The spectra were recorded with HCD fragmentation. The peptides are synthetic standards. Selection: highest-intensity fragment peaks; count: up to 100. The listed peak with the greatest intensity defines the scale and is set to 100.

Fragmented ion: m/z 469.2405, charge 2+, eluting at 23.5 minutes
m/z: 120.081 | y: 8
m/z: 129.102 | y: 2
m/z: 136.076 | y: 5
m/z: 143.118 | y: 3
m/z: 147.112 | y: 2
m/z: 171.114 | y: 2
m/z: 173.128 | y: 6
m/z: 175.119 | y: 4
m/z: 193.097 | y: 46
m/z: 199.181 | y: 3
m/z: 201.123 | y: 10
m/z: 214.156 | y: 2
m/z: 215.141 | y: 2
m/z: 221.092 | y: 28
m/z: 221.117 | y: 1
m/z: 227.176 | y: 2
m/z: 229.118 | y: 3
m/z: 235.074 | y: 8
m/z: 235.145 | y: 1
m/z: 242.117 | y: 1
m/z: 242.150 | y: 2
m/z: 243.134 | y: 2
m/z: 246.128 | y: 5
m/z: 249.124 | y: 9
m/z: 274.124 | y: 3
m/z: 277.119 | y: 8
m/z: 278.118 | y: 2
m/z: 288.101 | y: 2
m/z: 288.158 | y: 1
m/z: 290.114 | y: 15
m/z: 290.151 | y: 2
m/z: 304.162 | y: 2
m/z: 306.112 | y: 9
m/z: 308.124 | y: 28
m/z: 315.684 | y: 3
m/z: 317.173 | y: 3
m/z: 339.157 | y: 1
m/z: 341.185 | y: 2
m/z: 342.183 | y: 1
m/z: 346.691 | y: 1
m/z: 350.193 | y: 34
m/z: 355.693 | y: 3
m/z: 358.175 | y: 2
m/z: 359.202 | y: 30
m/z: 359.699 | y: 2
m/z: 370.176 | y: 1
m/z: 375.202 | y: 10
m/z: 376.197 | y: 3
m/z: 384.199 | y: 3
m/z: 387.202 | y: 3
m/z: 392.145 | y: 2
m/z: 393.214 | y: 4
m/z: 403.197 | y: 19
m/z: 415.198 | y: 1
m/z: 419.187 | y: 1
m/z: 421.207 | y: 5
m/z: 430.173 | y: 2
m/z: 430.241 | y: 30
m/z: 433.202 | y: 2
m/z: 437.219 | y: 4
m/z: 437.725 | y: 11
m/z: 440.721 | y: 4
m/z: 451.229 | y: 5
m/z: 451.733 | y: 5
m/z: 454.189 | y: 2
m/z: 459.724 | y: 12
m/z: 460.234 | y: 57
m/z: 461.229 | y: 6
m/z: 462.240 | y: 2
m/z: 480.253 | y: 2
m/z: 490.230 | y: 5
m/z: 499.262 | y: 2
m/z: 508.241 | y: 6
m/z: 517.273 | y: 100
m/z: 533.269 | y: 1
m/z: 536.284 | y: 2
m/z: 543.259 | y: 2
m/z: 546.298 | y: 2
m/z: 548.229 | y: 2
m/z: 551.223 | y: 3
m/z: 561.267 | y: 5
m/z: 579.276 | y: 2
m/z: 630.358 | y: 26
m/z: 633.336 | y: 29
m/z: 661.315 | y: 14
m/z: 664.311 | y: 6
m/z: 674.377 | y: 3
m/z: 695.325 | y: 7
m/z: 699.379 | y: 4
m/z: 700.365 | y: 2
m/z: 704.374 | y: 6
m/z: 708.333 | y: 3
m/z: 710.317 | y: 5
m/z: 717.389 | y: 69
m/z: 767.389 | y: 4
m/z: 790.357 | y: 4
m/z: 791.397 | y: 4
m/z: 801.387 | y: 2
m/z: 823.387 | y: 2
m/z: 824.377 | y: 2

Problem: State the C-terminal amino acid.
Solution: R, arginine.

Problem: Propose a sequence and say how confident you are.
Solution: GYSLSAPSR (0.99)

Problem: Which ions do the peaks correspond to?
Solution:
immonium Y: 136.076
internal SL-CO: 173.128
y_1: 175.119
a_2: 193.097
internal SL: 201.123
b_2: 221.092
b_3-H2O: 290.114
b_3: 308.124
y_6 2+: 315.684
y_7-H2O 2+: 350.193
y_3: 359.202
a_4: 393.214
b_4-H2O: 403.197
b_4: 421.207
y_4: 430.241
p-H2O 2+: 460.234
b_5-H2O: 490.230
y_5-H2O: 499.262
b_5: 508.241
y_5: 517.273
b_6-H2O: 561.267
b_6: 579.276
y_6: 630.358
y_7-H2O: 699.379
y_7-NH3: 700.365
y_7: 717.389